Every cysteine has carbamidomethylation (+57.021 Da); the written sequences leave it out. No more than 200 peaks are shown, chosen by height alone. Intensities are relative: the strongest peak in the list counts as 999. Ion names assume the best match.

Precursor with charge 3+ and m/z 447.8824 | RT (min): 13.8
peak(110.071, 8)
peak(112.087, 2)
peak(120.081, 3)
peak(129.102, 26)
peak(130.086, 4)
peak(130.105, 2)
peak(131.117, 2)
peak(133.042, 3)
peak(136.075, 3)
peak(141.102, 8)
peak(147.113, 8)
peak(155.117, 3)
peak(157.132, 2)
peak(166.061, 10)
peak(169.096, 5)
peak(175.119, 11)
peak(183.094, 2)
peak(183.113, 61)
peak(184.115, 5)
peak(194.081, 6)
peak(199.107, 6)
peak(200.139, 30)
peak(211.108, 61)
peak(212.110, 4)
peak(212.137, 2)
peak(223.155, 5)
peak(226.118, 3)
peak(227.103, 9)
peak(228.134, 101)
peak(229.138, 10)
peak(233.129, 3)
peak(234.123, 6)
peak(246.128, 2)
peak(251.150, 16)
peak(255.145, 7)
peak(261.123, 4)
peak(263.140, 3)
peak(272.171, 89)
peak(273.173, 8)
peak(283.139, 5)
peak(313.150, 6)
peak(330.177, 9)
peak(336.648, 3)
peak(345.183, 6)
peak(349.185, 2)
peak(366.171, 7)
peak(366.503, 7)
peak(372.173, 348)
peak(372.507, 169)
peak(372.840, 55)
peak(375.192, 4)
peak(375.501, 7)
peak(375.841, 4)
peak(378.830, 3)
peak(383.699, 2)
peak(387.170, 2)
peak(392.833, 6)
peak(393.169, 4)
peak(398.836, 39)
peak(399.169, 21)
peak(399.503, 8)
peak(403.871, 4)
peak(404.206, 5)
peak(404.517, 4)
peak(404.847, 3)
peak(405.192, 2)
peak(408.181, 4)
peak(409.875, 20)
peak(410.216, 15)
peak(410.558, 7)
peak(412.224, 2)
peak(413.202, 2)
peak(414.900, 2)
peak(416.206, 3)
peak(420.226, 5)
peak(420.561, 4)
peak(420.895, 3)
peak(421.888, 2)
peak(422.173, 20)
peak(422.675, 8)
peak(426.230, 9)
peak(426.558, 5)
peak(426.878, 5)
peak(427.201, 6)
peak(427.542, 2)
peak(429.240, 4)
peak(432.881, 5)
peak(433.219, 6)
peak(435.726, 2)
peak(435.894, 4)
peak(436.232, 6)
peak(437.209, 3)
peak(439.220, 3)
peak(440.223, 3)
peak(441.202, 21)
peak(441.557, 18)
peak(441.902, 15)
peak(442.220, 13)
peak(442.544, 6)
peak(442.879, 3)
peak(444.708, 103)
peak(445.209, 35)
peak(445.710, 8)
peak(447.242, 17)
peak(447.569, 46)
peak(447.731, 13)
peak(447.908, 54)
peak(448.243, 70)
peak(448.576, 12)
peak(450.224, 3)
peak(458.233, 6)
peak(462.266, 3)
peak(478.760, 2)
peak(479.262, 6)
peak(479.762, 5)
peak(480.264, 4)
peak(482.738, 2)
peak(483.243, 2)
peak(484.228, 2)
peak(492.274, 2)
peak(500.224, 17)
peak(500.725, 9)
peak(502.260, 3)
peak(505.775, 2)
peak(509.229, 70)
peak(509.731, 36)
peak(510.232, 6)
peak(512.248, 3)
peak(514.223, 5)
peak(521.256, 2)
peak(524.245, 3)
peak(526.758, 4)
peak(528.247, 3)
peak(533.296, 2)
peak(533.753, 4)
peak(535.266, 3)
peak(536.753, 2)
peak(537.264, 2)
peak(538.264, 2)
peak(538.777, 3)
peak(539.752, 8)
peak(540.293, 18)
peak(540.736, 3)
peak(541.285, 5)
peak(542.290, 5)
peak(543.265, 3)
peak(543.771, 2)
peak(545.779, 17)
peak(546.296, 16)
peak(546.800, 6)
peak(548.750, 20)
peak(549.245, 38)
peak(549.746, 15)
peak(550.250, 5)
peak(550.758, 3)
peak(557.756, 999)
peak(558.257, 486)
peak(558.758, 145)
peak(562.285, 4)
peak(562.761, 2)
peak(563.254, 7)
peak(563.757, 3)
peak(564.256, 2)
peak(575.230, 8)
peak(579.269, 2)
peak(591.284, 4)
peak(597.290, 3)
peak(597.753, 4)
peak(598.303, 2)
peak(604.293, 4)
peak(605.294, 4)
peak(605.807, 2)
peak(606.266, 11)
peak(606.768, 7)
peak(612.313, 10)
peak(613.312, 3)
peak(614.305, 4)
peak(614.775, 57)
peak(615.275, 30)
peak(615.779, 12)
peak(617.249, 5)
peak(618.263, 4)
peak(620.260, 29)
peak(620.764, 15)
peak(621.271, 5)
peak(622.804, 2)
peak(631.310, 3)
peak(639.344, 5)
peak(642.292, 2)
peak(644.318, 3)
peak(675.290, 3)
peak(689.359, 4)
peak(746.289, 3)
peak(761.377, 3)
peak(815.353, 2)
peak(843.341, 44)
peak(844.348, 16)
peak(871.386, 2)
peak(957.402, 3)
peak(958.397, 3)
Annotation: 175.12 y1, 272.17 y2, 458.23 y4, 618.26 y5, 675.29 y6, 444.71 y8^2+, 509.23 y9^2+, 557.76 y10^2+, 372.17 y10^3+, 614.78 y11^2+, 228.13 b2, 255.15 y2-NH3, 440.22 y4-H2O, 871.39 y8-NH3, 500.22 y9-H2O^2+, 548.75 y10-H2O^2+, 549.25 y10-NH3^2+, 606.27 y11-NH3^2+, 211.11 b2-NH3, 200.14 a2, 199.11 int(PE-CO), 227.10 int(PE), 112.09 imm R-NH3, 133.04 imm C(cam), 212.11 b2-NH3 isotope, 229.14 b2 isotope, 273.17 y2 isotope, 372.51 y10^3+ isotope, 372.84 y10^3+ 2nd isotope, 445.21 y8^2+ isotope, 445.71 y8^2+ 2nd isotope, 500.73 y9-H2O^2+ isotope, 509.73 y9^2+ isotope, 510.23 y9^2+ 2nd isotope, 549.75 y10-NH3^2+ isotope, 550.25 y10-NH3^2+ 2nd isotope, 558.26 y10^2+ isotope, 558.76 y10^2+ 2nd isotope, 606.77 y11-NH3^2+ isotope, 615.28 y11^2+ isotope, 615.78 y11^2+ 2nd isotope
Best hit: LNPEGRGCGEPR (0.99)
PTMs: only the fixed ones | Calculated mass: 1340.6255 Da | Mass error: -0.1 ppm | Bond coverage: 9 of 11 | Residues the ladder does not order: G5-R6, G9-E10

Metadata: Fragmented by HCD. Origin: chemical peptide synthesis.